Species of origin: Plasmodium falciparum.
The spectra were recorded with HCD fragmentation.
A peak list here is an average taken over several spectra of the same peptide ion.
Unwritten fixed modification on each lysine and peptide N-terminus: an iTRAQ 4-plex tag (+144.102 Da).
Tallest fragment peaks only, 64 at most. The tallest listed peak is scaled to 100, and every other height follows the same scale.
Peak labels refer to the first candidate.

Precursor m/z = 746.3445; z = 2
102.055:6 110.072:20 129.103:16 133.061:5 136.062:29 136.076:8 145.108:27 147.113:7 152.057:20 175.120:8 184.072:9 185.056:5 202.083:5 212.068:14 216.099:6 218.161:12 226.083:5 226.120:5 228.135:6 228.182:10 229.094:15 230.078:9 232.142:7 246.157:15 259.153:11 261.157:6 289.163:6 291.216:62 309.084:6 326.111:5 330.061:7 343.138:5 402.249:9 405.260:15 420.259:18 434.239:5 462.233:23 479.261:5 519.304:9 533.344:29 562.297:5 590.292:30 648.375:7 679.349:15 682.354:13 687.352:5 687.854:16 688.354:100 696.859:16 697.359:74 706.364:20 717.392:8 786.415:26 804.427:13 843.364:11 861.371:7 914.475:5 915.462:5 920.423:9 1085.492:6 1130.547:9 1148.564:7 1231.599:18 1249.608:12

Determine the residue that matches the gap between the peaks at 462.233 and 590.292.
For a gap of 128.059, the match is glutamine (Q), with residue mass 128.059.

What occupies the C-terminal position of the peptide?
That is lysine (K).

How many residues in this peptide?
Residue count: 10.

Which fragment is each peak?
imm. E at 102.06, cleaved tag at 145.11, a1+ at 218.16, b1+ at 246.16, y1+ at 291.22, y2-H2O+ at 402.25, y2+ at 420.26, a3+ at 434.24, b3+ at 462.23, y3+ at 533.34, a4+ at 562.30, b4+ at 590.29, y4+ at 648.38, precursor-H3PO4++ at 697.36, y5-H3PO4+ at 717.39, y6-H3PO4+ at 804.43, b7-H3PO4+ at 861.37, y9-H3PO4+ at 1148.56

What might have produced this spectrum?
TSEQSS(+79.97)DIEK [0.90] / TSEQS(+79.97)SDIEK [0.10]

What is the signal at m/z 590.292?
m/z 590.292 represents b4+, namely the first 4 residues (TSEQ), charge 1+.

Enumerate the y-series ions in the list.
y1, y2, y3 and y4.

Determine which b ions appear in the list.
b1, b3 and b4.